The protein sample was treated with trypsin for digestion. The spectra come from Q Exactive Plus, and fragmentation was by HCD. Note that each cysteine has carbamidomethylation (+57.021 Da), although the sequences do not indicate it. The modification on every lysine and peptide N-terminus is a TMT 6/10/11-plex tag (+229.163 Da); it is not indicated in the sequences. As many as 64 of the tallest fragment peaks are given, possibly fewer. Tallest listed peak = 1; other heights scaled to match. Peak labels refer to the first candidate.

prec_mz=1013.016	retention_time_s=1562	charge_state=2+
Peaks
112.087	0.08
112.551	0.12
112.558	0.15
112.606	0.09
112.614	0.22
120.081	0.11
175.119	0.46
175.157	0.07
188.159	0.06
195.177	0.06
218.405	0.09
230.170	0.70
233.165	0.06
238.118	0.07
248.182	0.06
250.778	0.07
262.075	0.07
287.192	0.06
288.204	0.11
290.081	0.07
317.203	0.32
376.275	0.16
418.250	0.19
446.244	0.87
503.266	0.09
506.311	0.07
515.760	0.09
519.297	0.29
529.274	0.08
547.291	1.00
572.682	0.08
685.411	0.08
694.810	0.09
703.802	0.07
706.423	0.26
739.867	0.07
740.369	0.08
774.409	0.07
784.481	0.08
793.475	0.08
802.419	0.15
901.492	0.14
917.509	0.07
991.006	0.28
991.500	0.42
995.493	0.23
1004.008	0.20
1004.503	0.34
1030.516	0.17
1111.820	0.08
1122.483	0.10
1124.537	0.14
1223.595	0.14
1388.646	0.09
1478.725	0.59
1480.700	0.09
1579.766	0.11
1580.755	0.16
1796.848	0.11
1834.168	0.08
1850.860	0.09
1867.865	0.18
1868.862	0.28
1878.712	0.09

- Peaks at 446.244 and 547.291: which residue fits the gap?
  The observed gap, 101.047, agrees with the residue mass of threonine (T), 101.048.

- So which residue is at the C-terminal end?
  R (arginine).

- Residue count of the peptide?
  16 residues long.

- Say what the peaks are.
    175.119 y1
  506.311 y4
  706.423 y6
  995.493 y8
  1124.537 y9
  1223.595 y10
  1478.725 y13
  739.867 y13(2+)
  1579.766 y14
  317.203 b1
  446.244 b2
  547.291 b3
  802.419 b6
  901.492 b7
  1030.516 b8
  529.274 b3-H2O
  418.250 a2
  519.297 a3
  1004.008 prec-H2O(2+)
  1004.503 prec-NH3(2+)
  290.081 internal EC
  112.087 R-NH3 immonium
  120.081 F immonium
  230.170 intact tag
  740.369 y13(2+) isotope

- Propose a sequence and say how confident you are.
  #1 SETPGTVECESLFLAR (confidence 0.99)

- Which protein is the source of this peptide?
  PHD finger protein 3 (PHF3, A0A8V0X5R8), residues 1214 to 1229.

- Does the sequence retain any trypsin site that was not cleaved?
  None.